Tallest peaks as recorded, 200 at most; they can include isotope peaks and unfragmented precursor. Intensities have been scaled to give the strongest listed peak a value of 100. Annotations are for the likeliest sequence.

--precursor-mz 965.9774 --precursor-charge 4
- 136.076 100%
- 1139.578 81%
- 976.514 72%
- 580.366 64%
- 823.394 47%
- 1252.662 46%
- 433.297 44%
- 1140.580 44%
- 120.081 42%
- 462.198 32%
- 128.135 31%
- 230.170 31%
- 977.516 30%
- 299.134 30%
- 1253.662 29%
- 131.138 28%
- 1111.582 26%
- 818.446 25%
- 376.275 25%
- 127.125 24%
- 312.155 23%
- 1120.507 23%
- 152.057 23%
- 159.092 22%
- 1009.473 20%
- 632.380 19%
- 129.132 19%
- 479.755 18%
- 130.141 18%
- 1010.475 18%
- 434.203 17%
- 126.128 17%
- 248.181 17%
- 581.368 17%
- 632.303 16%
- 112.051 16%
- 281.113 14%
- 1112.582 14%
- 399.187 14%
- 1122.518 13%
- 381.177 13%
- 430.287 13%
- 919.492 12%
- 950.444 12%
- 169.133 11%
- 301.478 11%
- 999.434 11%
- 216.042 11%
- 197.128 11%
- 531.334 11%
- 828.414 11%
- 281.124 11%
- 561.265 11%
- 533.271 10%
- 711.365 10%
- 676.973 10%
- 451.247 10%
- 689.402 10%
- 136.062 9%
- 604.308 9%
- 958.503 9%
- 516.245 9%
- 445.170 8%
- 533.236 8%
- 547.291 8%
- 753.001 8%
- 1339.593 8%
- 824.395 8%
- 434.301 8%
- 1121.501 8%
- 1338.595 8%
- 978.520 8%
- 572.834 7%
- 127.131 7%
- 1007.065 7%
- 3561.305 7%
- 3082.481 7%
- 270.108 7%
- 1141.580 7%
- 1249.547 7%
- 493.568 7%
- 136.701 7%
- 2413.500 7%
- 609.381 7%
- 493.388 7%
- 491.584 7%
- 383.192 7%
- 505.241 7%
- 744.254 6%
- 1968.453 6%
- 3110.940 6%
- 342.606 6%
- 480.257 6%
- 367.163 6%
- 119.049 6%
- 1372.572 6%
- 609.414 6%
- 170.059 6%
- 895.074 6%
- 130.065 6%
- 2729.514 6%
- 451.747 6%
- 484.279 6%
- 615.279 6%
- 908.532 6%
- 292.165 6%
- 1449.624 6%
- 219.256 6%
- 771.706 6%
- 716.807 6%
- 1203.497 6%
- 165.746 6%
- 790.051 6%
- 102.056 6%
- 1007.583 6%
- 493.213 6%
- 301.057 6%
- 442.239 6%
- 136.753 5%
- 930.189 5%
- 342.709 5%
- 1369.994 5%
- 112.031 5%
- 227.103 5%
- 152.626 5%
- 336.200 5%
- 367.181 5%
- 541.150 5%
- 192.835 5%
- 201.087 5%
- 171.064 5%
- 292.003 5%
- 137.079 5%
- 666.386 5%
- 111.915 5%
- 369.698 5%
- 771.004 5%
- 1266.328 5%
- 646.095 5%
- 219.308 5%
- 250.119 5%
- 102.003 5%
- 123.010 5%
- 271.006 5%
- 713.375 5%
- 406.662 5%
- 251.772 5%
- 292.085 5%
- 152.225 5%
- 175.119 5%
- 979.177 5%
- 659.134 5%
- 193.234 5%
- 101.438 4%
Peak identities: 136.076 is imm Y, 1139.578 is b9+, 976.514 is b8+, 580.366 is y3+, 823.394 is y4+, 1252.662 is b10+, 433.297 is y2+, 1140.580 is b9+ iso1, 120.081 is imm F, 462.198 is internal PSNY, 128.135 is reporter ion, 230.170 is whole tag, 977.516 is b8+ iso1, 299.134 is internal PSN, 1253.662 is b10+ iso1, 131.138 is reporter ion, 1111.582 is a9+, 818.446 is b6+, 376.275 is y1+, 127.125 is reporter ion, 312.155 is internal PVD, 1120.507 is y6-H2O+, 159.092 is imm W, 1009.473 is y5+, 632.380 is b4+, 129.132 is reporter ion, 130.141 is reporter ion, 1010.475 is y5+ iso1, 126.128 is reporter ion, 581.368 is y3+ iso1, 632.303 is internal PSNYVA, 1112.582 is a9+ iso1, 399.187 is internal PVDS, 430.287 is b2+, 919.492 is b7+, 169.133 is internal PV-CO, 216.042 is imm Y(ph), 197.128 is internal PV, 531.334 is b3+, 281.124 is internal PSN-H2O, 561.265 is internal PSNYV, 689.402 is b5+, 958.503 is b8-H2O+, 445.170 is internal EEW, 1339.593 is y8+ iso1, 824.395 is y4+ iso1, 434.301 is y2+ iso1, 1121.501 is y6-H2O+ iso1, 1338.595 is y8+, 978.520 is b8+ iso2, 127.131 is reporter ion, 1141.580 is b9+ iso2, 1249.547 is y7-H2O+, 383.192 is internal APVD, 505.241 is y5++, 1449.624 is y9-NH3+, 102.056 is imm E, 201.087 is internal AE, 137.079 is imm Y iso1
Rank 1: (tmt)-SLTTGETGYIPSNYVAPVDSIQAEEWY(ph)FGK(tmt)
Reliability: 0.99
Modified residues: a TMT 6/10/11-plex tag on the N-terminus, phosphorylation on Y27 and a TMT 6/10/11-plex tag on K30
Mass error: +4.3 ppm
Intensity explained: 66%
Bond coverage: 15 of 29
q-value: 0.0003
From protein: Tyrosine-protein kinase Fyn (FYN, P06241)
Location: 124-153
Taxon: Homo sapiens
Measured neutral mass: 3859.880 Da

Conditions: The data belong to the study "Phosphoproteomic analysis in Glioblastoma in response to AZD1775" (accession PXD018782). The sample analysed here came from Homo sapiens. The study characterises how the WEE1 inhibitor AZD1775 changes tyrosine and motif-specific serine/threonine phosphorylation in glioblastoma patient-derived xenograft lines. Tumour tissue samples were TMT-labelled and multiplexed, then phosphopeptides were enriched and measured by LC-MS/MS, so each run holds several treatment conditions. Experimental condition: strain: patient-derived xenograft line GBM84; material: glioblastoma xenograft tumour tissue; health: glioblastoma; method: TMT6plex labelling. Proteolytic enzyme: trypsin. Fragmentation mode: HCD.